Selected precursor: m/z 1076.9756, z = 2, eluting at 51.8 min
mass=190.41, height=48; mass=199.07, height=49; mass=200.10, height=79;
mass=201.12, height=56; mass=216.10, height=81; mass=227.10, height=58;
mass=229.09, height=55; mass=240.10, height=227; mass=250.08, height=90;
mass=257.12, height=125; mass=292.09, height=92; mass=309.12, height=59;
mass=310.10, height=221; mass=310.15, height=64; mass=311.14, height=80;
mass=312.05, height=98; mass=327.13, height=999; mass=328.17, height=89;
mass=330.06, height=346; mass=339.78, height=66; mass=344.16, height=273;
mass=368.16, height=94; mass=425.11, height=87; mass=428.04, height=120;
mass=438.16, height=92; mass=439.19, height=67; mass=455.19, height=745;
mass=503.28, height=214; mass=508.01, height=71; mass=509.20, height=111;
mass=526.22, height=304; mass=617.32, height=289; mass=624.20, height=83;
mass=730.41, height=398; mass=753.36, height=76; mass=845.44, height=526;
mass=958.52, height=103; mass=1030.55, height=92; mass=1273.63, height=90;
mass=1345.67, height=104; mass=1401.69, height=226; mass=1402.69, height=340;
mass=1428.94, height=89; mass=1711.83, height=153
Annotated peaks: y4 503.28; y5 617.32; y6 730.41; y7 845.44; y8 958.52; y11 1273.63; y13 1401.69; b3 425.11; b5 624.20; y16-NH3 1711.83; b2-H3PO4 199.07; b3-H3PO4 327.13; b4-H3PO4 455.19; b5-H3PO4 526.22; internal QA 200.10; internal NN 229.09; internal QQ 257.12; internal QQA 328.17; y13 isotope 1402.69
Candidate: S(ph)EQQAQGADEAIDLNNELK
Probability correct: 99%
Modifications: phosphorylation on S1 | Chemical formula: C84H138N25O39P | Share of listed intensity explained: 64% | Backbone bonds with an ion: 9 of 18 | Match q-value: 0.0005 | Observed mass: 2151.937 Da

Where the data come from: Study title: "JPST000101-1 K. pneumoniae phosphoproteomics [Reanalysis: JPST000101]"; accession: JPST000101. Organism(s): Klebsiella pneumoniae. The sample: extract: phosphopeptide enrichment. The protease here was trypsin. MS/MS acquired on TripleTOF 5600.